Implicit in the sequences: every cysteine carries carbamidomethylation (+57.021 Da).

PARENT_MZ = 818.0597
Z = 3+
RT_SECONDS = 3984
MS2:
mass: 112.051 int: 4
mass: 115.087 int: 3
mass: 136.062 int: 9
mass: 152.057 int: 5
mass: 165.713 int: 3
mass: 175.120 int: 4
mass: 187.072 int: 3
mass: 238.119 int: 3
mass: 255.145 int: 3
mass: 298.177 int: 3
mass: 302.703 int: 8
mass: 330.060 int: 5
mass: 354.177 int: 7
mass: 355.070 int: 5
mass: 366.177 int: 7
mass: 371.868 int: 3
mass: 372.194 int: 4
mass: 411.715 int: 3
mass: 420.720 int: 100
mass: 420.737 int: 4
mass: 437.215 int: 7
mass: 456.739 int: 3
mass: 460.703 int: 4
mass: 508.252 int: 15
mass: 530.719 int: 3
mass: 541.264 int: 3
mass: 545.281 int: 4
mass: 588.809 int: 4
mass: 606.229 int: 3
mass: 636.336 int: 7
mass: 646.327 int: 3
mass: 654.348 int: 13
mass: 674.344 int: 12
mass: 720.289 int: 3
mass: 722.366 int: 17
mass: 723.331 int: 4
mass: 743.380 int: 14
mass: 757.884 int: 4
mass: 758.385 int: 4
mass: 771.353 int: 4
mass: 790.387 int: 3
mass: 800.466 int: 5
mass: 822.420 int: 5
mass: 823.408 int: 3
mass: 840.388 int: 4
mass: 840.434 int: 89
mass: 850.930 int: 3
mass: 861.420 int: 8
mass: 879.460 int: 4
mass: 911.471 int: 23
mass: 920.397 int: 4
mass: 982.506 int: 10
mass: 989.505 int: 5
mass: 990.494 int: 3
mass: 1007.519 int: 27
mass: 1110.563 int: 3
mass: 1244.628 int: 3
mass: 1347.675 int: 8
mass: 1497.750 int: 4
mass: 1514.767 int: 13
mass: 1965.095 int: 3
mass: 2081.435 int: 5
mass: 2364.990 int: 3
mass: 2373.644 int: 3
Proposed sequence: LPSPTSAPQQPAS[Phospho]QAAPPTQGQGR [firm, 99%]
Elemental formula: C100H163N32O38P
Calculated mass: 2451.1544 Da
Precursor error: +1.2 ppm
Explained intensity: 69%
Backbone bonds with an ion: 12 of 23
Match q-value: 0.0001
Protein match: Synapsin-1 (SYN1, P17600)
Measured neutral mass: 2451.157 Da
Ions assigned: y1 175.120, b3 298.177, internal PQQ 354.177, y7²⁺ 372.194, y8-H2O²⁺ 411.715, y8²⁺ 420.720, internal PSPTSA 541.264, y5 545.281, internal PAS[Phospho]QAA 606.229, b7-H2O 636.336, y6 646.327, b7 654.348, y14-H3PO4²⁺ 674.344, y14²⁺ 723.331, y7 743.380, y8-H2O 822.420, y8-NH3 823.408, y8 840.434, y17-H3PO4²⁺ 850.930, b9 879.460, y9 911.471, y10 982.506, b10-H2O 989.505, b10-NH3 990.494, b10 1007.519, y11 1110.563, b13-H3PO4 1244.628, y14-H3PO4 1347.675, b16-H3PO4 1514.767

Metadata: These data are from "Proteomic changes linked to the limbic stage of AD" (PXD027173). The sample is from Homo sapiens. Experimental condition: material: brain tissue, hippocampal formation; clinical group: Alzheimer's disease (Braak stage III-IV); extract: Fe(III)-IMAC phosphopeptide enrichment. Digest: trypsin. Setup: Q Exactive HF, HCD.